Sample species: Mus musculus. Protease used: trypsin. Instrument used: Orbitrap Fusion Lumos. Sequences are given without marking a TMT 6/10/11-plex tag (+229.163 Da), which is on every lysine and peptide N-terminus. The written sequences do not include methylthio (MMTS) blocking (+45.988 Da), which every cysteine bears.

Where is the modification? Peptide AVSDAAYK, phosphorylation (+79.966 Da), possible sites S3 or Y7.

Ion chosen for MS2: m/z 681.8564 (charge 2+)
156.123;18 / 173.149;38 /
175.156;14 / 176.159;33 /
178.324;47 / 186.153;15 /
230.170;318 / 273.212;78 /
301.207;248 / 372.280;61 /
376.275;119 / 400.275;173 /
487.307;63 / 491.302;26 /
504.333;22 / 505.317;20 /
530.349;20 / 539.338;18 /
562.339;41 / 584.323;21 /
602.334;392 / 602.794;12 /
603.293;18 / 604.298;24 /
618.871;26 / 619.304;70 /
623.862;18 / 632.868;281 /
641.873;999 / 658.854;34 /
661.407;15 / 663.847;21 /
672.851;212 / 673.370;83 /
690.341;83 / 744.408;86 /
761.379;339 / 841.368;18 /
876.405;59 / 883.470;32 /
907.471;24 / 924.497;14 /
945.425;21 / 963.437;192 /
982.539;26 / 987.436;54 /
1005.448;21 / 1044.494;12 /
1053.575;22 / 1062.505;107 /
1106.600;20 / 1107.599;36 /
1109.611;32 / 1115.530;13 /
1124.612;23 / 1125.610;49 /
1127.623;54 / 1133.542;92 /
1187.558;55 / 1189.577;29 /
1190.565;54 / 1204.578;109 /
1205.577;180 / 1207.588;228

b4 at 602.334, b6 at 744.408 and y4 at 761.379 can be explained by Y7 but not by S3. site: Y7 | peptide: AVSDAAY(ph)K.

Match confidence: confident
What each peak is: 230.170 is intact tag | 273.212 is a1 | 301.207 is b1 | 372.280 is a2 | 376.275 is y1 | 400.275 is b2 | 487.307 is b3 | 584.323 is b4-H2O | 602.334 is b4 | 619.304 is y2 | 632.868 is prec-H3PO4²⁺ | 672.851 is prec-H2O²⁺ | 673.370 is b5 | 690.341 is y3 | 744.408 is b6 | 761.379 is y4 | 876.405 is y5 | 945.425 is y6-H2O | 963.437 is y6 | 987.436 is b7 | 1044.494 is y7-H2O | 1062.505 is y7